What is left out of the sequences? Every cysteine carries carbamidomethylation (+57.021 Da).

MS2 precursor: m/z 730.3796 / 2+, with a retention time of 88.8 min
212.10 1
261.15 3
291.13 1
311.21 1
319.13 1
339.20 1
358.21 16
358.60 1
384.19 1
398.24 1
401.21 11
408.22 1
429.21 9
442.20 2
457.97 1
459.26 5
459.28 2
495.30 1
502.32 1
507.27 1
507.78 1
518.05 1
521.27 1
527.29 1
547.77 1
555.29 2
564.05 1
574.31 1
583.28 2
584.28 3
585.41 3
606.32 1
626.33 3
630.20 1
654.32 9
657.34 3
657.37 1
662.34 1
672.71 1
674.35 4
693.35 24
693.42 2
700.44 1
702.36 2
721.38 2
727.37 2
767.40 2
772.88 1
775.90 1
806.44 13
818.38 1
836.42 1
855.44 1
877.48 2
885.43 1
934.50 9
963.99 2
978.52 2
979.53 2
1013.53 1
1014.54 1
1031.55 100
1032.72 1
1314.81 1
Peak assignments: 261.15 is y3 +GGK, 358.21 is y4 +P, 459.26 is y5 +T, 606.32 is y6 +F, 693.35 is y7 +S, 806.44 is y8 +I, 877.48 is y9 +A, 934.50 is y10 +G, 1031.55 is y11 +P, 429.21 is b4, 583.28 is b6 +PG, 654.32 is b7 +A, 767.40 is b8 +I, 1013.53 is y11-H2O, 507.27 is y11-H2O++, 836.42 is b9-H2O, 401.21 is a4, 555.29 is a6, 626.33 is a7, 721.38 is parent-H2O++, 212.10 is int. PGG, 507.78 is y11-H2O++ iso1
What it could be:
1) [-17.0265]-QLGFPGAISFTPGGK [firm]
PTMs: cyclisation to pyroglutamate on the N-terminus | Formula: C69H102N16O19 | Calculated mass: 1458.7507 Da | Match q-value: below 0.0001

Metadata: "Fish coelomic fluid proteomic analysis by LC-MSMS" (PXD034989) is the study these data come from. The protease here was trypsin. Acquisition was done on timsTOF Pro.